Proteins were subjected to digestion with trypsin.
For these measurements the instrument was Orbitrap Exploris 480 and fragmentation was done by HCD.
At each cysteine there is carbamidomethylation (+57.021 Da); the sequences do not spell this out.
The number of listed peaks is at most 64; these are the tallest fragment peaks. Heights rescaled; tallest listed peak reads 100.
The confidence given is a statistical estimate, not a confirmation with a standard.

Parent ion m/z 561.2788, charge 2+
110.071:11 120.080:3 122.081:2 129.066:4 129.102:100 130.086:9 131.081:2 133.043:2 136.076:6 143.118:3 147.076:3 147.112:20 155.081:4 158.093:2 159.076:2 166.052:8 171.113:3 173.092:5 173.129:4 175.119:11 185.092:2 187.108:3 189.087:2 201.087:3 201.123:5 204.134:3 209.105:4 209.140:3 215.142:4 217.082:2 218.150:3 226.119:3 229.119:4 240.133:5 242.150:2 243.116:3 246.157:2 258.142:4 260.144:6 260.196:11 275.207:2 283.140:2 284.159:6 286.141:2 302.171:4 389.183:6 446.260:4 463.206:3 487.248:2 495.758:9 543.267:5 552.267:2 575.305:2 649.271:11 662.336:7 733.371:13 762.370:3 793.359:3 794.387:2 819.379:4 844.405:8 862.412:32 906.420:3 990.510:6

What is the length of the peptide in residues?
It has 10 residues.

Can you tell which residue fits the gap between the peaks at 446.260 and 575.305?
Taking the difference yields 129.045, in agreement with glutamate (E), residue mass 129.043.

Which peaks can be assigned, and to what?
147.112	y1
260.196	y2
446.260	y4
575.305	y5
662.336	y6
733.371	y7
862.412	y8
990.510	y9
495.758	y9++
260.144	b2
389.183	b3
129.102	y1-H2O
130.086	y1-NH3
844.405	y8-H2O
487.248	y9-NH3++
243.116	b2-NH3
552.267	prec-H2O++

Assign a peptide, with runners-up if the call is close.
MKEASEGELK
Match confidence: 0.99

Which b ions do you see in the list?
b2 and b3.

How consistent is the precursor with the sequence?
Theory gives m/z 561.2790; the error is then -0.3 ppm.

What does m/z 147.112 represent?
Ion: y1. m/z: 147.112. Corresponds to the last residue (K), charge 1+.